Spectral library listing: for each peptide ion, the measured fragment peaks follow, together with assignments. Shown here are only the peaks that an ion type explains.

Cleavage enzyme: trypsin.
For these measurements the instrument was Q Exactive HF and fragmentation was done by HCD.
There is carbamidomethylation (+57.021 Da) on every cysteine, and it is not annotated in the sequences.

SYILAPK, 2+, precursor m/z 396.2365
mass:129.10, I:29, label:y1-H2O
mass:130.09, I:15, label:y1-NH3
mass:136.08, I:38, label:imm. Y
mass:147.11, I:26, label:y1
mass:223.11, I:100, label:a2
mass:226.15, I:7, label:y2-H2O
mass:244.17, I:61, label:y2
mass:251.10, I:19, label:b2
mass:315.20, I:26, label:y3
mass:428.29, I:23, label:y4
mass:541.37, I:49, label:y5
Confidence: 99%